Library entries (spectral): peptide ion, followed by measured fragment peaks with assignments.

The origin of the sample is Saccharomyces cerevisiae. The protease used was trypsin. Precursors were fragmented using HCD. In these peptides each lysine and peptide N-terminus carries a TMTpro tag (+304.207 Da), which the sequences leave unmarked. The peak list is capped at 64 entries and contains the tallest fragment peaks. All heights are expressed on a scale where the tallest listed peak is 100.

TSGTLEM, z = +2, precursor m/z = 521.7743
120.0809	2	?
150.0585	31	y1
153.1469	25	?
154.1444	2	?
154.1502	33	?
155.1472	9	?
159.1607	3	?
167.0816	10	?
178.3966	6	?
187.1442	1	internal TL-CO
213.0871	12	?
215.0850	5	?
215.1391	6	internal TL
228.0979	2	?
230.1702	6	?
233.1804	2	?
243.0801	3	?
243.1342	7	internal LE
256.1860	3	?
258.1087	2	?
261.0906	38	y2-H2O
279.1013	3	y2
303.1830	7	?
305.2147	6	intact tag
317.1804	6	?
325.6939	2	?
326.1857	2	?
345.7279	2	?
351.7100	2	?
359.7251	8	?
378.2679	2	a1
406.2628	12	b1
442.2740	3	?
451.3207	6	?
452.2835	3	?
475.2843	2	b2-H2O
493.2950	8	b2
507.8094	2	?
532.3057	2	b3-H2O
550.3167	20	b3
565.3629	2	?
591.3791	4	?
607.3381	13	?
607.3748	2	?
623.3691	23	a4
633.3536	49	b4-H2O
651.3643	100	b4
692.4273	2	?
712.4312	1	?
718.4426	2	?
720.4218	4	?
736.4531	15	a5
738.4465	2	?
746.4371	9	b5-H2O
764.4479	35	b5
787.4758	3	?
813.4921	2	?
860.5184	4	?
861.5165	13	?
865.4952	4	a6
886.5351	6	?
887.5325	18	?
893.4904	12	b6
945.5519	2	?
Estimated probability: 99%

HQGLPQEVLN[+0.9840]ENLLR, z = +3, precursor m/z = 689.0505
115.0864	9	?
175.1186	14	y1
178.3919	5	?
178.3986	11	?
186.0869	5	internal QG
198.1233	7	internal PQ-CO
207.6426	9	?
221.6399	5	b1^2
226.1180	33	internal PQ
230.1532	9	?
230.1697	5	?
271.1758	4	y2-NH3
271.6718	7	?
285.6694	29	b2^2
288.2025	4	y2
305.1750	4	b3-H2O^2
305.2144	7	intact tag
305.6668	9	b3-NH3^2
314.1801	100	b3^2
355.1607	31	internal PQE
356.7248	23	?
370.7223	18	b4^2
414.2783	12	a1
418.2983	17	?
427.7625	4	?
442.2733	37	b1
451.3197	7	?
454.2290	9	internal PQEV
472.2029	4	internal LN[+0.9840]EN
483.2778	8	b6^2
515.3295	11	y4
531.3824	16	?
547.7991	9	b7^2
570.3316	15	b2
626.3613	4	y5-H2O
627.3533	48	b3
636.3989	4	?
644.3719	25	y5
655.3449	5	?
657.4291	10	?
663.8574	6	?
712.4421	36	a4
740.4371	49	b4
759.3983	29	y6
846.5350	16	?
847.5386	21	?
872.4820	39	y7
960.6223	4	?
971.5503	30	y8
1082.5840	6	y9-H2O
1083.5815	6	y9-H2O isotope
1100.5925	37	y9
1101.5948	45	y9 isotope
1211.6279	13	y10-NH3
1212.6266	19	y10-NH3 isotope
1216.7792	6	?
1220.7874	5	?
1221.7915	6	?
1222.7949	9	?
1228.6528	10	y10
1229.6534	15	y10 isotope
1291.6721	4	?
1325.7037	36	y11
1326.7065	64	?
Estimated probability: 99%

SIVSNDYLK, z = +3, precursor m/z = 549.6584
120.0806	2	?
136.0753	56	Imm-Y
149.5297	4	?
149.5349	4	?
149.5399	2	?
178.3951	9	?
184.0711	2	internal SN-H2O
202.0815	11	internal SN
230.0763	5	internal ND
230.1694	8	?
233.1795	4	?
249.1591	4	?
251.1021	5	?
300.0818	8	?
305.2136	8	intact tag
317.1084	15	internal SND
337.2133	2	?
339.2108	9	?
344.7007	3	?
346.2184	3	?
374.2346	3	?
375.7083	2	?
388.2874	3	?
392.2459	21	b1
399.1498	2	?
416.1766	3	internal VSND
417.1396	5	?
429.7529	2	?
435.1507	3	?
450.3163	3	?
451.3193	100	y1
460.7530	4	?
463.2834	4	?
477.3350	7	a2
487.3193	4	b2-H2O
505.3301	50	b2
519.7749	3	?
538.3508	3	?
564.4035	56	y2
576.4029	5	a3
580.3625	6	?
604.3984	54	b3
617.3572	5	?
637.4204	2	?
673.4196	6	b4-H2O
676.4120	3	?
677.4145	17	?
687.3928	2	?
688.3943	14	?
691.4298	15	b4
698.3667	2	?
727.4665	11	y3
750.4099	2	?
768.4199	3	?
805.4727	5	b5
842.4957	3	y4
857.4956	2	?
858.4997	14	?
903.4730	4	b6-NH3
920.4996	58	b6
971.5847	2	?
1038.5403	2	?
1055.5647	3	a7
1083.5619	6	b7
Estimated probability: 99%

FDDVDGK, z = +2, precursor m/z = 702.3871
110.0711	17	?
176.1593	6	?
178.3964	42	?
179.1693	6	?
230.1697	48	?
232.1765	11	?
233.1798	26	?
294.6931	42	?
305.2141	40	intact tag
323.2247	9	?
344.2270	13	?
348.2566	6	?
376.2515	8	?
388.2877	15	?
393.7615	6	?
420.2412	15	?
424.2874	14	a1
434.2576	6	?
442.1563	9	?
451.2745	9	?
451.3198	92	y1
452.2825	29	b1
508.3411	100	y2
564.4043	7	?
567.3095	44	b2
588.3787	21	?
623.3679	24	y3
635.4430	5	?
670.3999	22	?
682.3363	82	b3
687.4474	11	?
693.3807	9	precursor-H2O^2
695.3686	12	?
722.4357	37	y4
746.4154	6	?
753.4091	5	a4
758.4352	6	?
769.4066	9	?
781.4043	28	b4
810.3940	9	?
837.4623	30	y5
840.4420	14	?
896.4304	93	b5
925.4221	16	?
952.4885	22	y6
953.4510	9	b6
953.5276	8	?
971.4629	12	?
1053.4781	9	?
1096.5211	8	?
1099.5570	19	?
1171.5902	8	?
1174.6014	21	?
1178.6538	8	?
1182.6656	9	?
1184.6744	6	?
1225.6101	20	?
1227.6289	6	?
1228.6172	10	?
1230.6274	8	?
1242.6307	85	?
1245.6406	42	?
1246.6399	73	?
1248.6471	57	?
Estimated probability: 99%